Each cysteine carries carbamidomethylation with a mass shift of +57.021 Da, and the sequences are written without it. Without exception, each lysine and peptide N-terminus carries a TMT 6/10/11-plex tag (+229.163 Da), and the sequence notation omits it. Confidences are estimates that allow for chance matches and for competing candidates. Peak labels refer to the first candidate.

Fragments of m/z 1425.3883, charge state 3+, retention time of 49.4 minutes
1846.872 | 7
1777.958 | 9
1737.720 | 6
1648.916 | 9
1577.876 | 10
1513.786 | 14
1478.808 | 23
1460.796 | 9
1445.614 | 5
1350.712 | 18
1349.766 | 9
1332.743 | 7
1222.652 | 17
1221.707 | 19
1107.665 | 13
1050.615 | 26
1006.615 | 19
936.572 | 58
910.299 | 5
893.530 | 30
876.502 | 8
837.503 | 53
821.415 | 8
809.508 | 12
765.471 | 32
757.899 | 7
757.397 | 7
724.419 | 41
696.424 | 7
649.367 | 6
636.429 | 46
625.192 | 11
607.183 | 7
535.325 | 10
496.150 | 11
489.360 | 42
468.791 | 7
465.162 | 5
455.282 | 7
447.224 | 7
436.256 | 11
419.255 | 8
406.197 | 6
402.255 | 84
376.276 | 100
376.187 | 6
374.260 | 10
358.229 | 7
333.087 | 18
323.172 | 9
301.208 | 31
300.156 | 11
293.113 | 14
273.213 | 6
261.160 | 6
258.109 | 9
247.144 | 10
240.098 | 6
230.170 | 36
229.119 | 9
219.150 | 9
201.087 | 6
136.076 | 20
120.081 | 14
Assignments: 120.081 (immonium F), 136.076 (immonium Y), 201.087 (int(EA)), 219.150 (int(FV-CO)), 229.119 (int(VE)), 230.170 (cleaved tag), 240.098 (int(EQ-H2O)), 247.144 (int(FV)), 258.109 (int(EQ)), 261.160 (int(LF)), 273.213 (a1), 293.113 (int(YE)), 300.156 (int(VEA)), 301.208 (b1), 323.172 (int(PPQ)), 333.087 (int(CGD)), 374.260 (a2), 376.187 (int(FVE)), 376.276 (y1), 402.255 (b2), 406.197 (int(YEL)), 436.256 (int(PPQI)), 447.224 (int(FVEA)), 465.162 (int(GDYE)), 489.360 (y2), 496.150 (int(YCGD)), 535.325 (int(PPQIV)), 636.429 (y3), 649.367 (int(PPQIVN)), 696.424 (a5), 724.419 (b5), 765.471 (y4), 809.508 (a6), 837.503 (b6), 876.502 (y5-NH3), 893.530 (y5), 936.572 (b7), 1006.615 (y6), 1050.615 (b8), 1107.665 (y7), 1221.707 (y8), 1332.743 (y9-NH3), 1349.766 (y9), 1350.712 (b11), 1460.796 (y10-H2O), 1478.808 (y10), 1513.786 (b12), 1577.876 (y11), 1648.916 (y12), 1777.958 (y13)
Potential peptides:
* ATPPQIVNGDQYCGDYELFVEAVEQNTLQEFLK (99%)
Chemical formula: C186[13C]8H295N43[15N]2O61S; Error: +3.2 ppm; Intensity explained: 90%; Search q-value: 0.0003; Source protein: SH3 domain-binding glutamic acid-rich-like protein 3 (SH3BGRL3, Q9H299); Location: 59-91; Species: Homo sapiens; Order not shown by the fragments: P3-Q5, G9-Q11, C13-V20

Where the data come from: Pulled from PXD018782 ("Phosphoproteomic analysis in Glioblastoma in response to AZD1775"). Sample source (organism): Homo sapiens. The proteins were cleaved with trypsin. The fragments were produced by HCD.